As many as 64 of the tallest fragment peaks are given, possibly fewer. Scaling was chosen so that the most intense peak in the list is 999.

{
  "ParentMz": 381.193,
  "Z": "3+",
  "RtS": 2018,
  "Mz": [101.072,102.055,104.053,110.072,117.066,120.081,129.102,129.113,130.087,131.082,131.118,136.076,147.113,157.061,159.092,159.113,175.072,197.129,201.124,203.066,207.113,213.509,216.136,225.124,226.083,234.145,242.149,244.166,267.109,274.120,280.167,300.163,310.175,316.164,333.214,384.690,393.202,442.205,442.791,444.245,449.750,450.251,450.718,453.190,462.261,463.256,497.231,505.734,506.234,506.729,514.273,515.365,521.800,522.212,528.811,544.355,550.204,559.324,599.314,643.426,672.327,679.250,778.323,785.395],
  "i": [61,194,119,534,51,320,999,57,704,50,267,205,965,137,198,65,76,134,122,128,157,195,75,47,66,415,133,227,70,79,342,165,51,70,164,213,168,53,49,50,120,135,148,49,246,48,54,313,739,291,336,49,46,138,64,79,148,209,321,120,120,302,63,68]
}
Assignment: LQDWHEVSK, 0.99
Modified residues: none | Molecular formula: C51H76N14O16 | Bonds covered: 7 of 8 | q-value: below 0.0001 | Precursor neutral mass: 1140.557 Da
Interpreted peaks:
101.072  imm Q
102.055  imm E
110.072  imm H
129.102  y1-H2O
130.087  y1-NH3
147.113  y1
159.092  imm W
216.136  y2-H2O
225.124  b2-NH3
234.145  y2
242.149  b2
267.109  HE internal
300.163  y5^2
333.214  y3
384.690  y6-NH3^2
393.202  y6^2
442.205  y7-NH3^2
444.245  y4-H2O
450.718  y7^2
453.190  WHE internal
462.261  y4
505.734  y8-H2O^2
506.234  y8-NH3^2
599.314  y5
785.395  y6

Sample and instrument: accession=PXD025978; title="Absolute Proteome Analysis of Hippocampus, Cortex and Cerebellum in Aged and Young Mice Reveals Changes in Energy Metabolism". In terms of species, the sample is from Mus musculus. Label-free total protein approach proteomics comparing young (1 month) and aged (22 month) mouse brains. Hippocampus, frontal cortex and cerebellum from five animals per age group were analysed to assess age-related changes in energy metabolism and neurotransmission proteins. Conditions of this sample: strain: C57BL/10J; extract: SDS lysate, MED FASP LysC and trypsin digest. Protein cleavage by trypsin. MS instrument: Q Exactive HF | fragmentation: HCD.